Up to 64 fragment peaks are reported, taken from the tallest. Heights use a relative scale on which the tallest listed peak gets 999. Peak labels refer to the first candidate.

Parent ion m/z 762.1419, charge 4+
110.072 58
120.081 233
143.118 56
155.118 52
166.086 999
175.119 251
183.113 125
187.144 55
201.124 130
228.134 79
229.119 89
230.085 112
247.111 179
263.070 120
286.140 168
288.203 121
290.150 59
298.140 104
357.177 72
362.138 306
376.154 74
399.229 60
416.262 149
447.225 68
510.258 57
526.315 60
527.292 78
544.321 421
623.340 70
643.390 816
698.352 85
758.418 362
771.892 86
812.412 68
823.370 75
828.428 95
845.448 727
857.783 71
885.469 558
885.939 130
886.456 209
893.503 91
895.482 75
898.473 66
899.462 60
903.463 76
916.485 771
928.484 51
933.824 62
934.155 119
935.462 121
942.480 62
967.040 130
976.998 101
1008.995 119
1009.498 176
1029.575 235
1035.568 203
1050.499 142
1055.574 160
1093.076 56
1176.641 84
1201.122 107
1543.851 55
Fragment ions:
y1: 175.119
y2: 288.203
y3: 416.262
y4: 544.321
y5: 643.390
y6: 758.418
y7: 845.448
y8: 916.485
y9: 1029.575
y10: 1176.641
y16++: 893.503
y17++: 967.040
y18++: 1035.568
y19++: 1093.076
y21++: 1201.122
y23+++: 857.783
y24+++: 895.482
y25+++: 933.824
b2: 247.111
b3: 362.138
b17++: 935.462
b18++: 1008.995
y4-NH3: 527.292
y7-NH3: 828.428
y8-H2O: 898.473
y8-NH3: 899.462
b2-CH4SO: 183.113
b3-CH4SO: 298.140
int. LS: 201.124
int. VQ: 228.134
int. DL: 229.119
int. M[Oxidation]D: 263.070
int. DLG: 286.140
int. M[Oxidation]DL: 376.154
Imm-H: 110.072
Imm-F: 120.081
y25+++ isotope: 934.155
b18++ isotope: 1009.498
Proposed peptide: VM[Oxidation]DLGLSEDHFSRPVGLFLASDVQQLR (prob. 0.99)
PTMs: oxidation on M2
Chemical formula: C134H213N37O42S
Monoisotopic mass: 3044.5390 Da
Mass error: -0.2 ppm
Protein: Differentially expressed in FDCP 8 homolog (DEF8, Q6ZN54)
Location: 121-147
Protein's organism: Homo sapiens
Observed mass: 3044.538 Da

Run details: Taxonomy: Homo sapiens. Proteins were digested with trypsin. Fragmented using HCD.